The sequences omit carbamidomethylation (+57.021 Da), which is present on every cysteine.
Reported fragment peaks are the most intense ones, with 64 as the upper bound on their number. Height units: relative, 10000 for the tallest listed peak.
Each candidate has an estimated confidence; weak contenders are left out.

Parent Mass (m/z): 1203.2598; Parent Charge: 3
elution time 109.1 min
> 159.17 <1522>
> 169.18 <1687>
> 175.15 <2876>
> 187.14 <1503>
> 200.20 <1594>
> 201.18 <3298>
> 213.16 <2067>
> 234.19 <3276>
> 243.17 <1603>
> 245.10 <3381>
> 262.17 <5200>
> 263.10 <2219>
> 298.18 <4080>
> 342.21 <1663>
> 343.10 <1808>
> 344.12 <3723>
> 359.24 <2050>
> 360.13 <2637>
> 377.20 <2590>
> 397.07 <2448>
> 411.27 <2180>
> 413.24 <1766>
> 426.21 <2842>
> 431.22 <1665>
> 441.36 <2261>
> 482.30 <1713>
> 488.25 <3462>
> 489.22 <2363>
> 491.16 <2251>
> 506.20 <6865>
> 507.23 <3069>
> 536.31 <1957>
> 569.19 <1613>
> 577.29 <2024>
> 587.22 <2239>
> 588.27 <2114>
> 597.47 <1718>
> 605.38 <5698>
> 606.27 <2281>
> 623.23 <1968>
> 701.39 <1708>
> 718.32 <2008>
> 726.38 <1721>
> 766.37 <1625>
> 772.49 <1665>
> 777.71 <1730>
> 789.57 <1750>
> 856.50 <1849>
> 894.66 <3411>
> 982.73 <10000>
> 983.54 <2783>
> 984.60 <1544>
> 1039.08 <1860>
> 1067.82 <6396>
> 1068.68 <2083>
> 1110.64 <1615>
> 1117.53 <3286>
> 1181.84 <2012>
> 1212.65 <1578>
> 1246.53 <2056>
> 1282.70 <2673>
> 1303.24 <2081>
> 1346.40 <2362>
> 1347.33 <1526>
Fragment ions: y1 at 175.15; y3 at 359.24; y4 at 488.25; y6 at 766.37; y7 at 894.66; y9 at 1110.64; y11 at 1282.70; y14++ at 777.71; y17+++ at 623.23; y18++ at 982.73; y19++ at 1039.08; y20++ at 1067.82; y22++ at 1181.84; y25++ at 1346.40; b2 at 262.17; b3 at 377.20; b4 at 506.20; b5 at 605.38; b6 at 718.32; b7 at 789.57; y3-NH3 at 342.21; b3-NH3 at 360.13; b5-H2O at 587.22; b6-NH3 at 701.39; b7-NH3 at 772.49; a2 at 234.19; a5 at 577.29; b2-NH3 or y4++ at 245.10; b10 or y21++ at 1117.53; b11 or y23++ at 1246.53; b4 M+1 at 507.23; b5 M+1 at 606.27
First choice: NFDEVIAQSLEEVGLPAELAEAATTDKYDEALR, high
Mods: none
Intensity explained: 59%
Precursor neutral mass: 3606.758 Da
Residues the ladder does not order: N1-F2, S9-E11, E12-V13, A17-L19, A20-A22, A23-T24, T25-D26, Y28-D29, A31-L32

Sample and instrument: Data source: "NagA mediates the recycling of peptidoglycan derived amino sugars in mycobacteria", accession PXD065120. The sample was prepared from Mycolicibacterium smegmatis. Proteins were cut into peptides with trypsin. Measurements were performed with Orbitrap Fusion as the instrument. Fragment tolerance: 0.5 m/z.